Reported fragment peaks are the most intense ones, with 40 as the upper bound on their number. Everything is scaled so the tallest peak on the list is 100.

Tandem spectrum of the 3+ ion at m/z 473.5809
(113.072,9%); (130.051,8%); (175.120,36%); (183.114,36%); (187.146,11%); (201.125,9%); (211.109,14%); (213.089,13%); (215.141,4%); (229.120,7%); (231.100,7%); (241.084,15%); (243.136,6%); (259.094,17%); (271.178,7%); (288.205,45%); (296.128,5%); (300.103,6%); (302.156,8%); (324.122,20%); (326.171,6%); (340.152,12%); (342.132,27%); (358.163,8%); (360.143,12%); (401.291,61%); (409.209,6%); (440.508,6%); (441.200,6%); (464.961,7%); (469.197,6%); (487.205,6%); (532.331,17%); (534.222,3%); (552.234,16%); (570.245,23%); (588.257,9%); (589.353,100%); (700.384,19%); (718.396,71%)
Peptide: EVEETIEGMLLR
Reliability: very high
Chemical formula: C60H103N15O22S
Monoisotopic mass: 1417.7123 Da
Error: +6.0 ppm
Protein's organism: Homo sapiens
Measured neutral mass: 1417.721 Da
Interpreted peaks:
175.120: y1
288.205: y2
401.291: y3
532.331: y4
589.353: y5
718.396: y6
229.120: b2
358.163: b3
487.205: b4
588.257: b5
271.178: y2-17
700.384: y6-18
211.109: b2-18
340.152: b3-18
469.197: b4-18
570.245: b5-18
201.125: a2
187.146: int TI-28
213.089: int ET-18
215.141: int TI
231.100: int ET
241.084: int EE-18
243.136: int IE
259.094: int EE
302.156: int GML
342.132: int EET-18
360.143: int EET

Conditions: Material from Homo sapiens was analysed. Proteolysis was carried out with trypsin. MS2 fragmentation method: HCD.